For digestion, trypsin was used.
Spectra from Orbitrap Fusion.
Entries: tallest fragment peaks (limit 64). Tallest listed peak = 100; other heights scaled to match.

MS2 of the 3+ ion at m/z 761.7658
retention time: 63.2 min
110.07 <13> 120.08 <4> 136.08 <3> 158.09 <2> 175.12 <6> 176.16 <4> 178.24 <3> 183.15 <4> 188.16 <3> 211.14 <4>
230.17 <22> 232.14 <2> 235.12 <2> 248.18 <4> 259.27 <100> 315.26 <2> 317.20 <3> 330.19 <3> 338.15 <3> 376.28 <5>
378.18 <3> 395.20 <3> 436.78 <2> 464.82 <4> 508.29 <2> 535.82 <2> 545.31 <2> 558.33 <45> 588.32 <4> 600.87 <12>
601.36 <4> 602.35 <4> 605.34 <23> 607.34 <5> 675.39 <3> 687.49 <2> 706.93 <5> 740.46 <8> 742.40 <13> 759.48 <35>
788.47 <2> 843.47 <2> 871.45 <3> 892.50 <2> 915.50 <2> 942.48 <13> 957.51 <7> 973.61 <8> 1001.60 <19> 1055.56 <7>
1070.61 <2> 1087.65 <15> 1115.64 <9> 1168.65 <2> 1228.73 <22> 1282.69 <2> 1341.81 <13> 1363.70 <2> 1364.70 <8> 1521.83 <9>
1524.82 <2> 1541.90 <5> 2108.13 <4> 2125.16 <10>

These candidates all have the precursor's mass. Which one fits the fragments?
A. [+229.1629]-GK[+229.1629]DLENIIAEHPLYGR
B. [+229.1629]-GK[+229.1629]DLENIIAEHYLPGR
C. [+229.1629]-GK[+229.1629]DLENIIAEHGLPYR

Option: A; peptide: [+229.1629]-GK[+229.1629]DLENIIAEHPLYGR. Matching the b and y ions to the spectrum gives 21 for A, 19 for B and 18 for C.

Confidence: very high
Labelled peaks: 110.07 = immonium H | 136.08 = immonium Y | 158.09 = y1-NH3+ | 175.12 = y1+ | 183.15 = internal-PL-CO | 211.14 = internal-PL | 230.17 = cleaved tag | 232.14 = y2+ | 235.12 = internal-HP | 338.15 = internal-AEH | 378.18 = y3-NH3+ | 395.20 = y3+ | 436.78 = b4++ | 508.29 = y4+ | 558.33 = b6++ | 588.32 = y5-NH3+ | 605.34 = y5+ | 706.93 = b9++ | 742.40 = y6+ | 759.48 = b3+ | 871.45 = y7+ | 942.48 = y8+ | 973.61 = a5+ | 1001.60 = b5+ | 1055.56 = y9+ | 1087.65 = a6+ | 1115.64 = b6+ | 1168.65 = y10+ | 1228.73 = b7+ | 1282.69 = y11+ | 1341.81 = b8+ | 1524.82 = y13+ | 1541.90 = b10+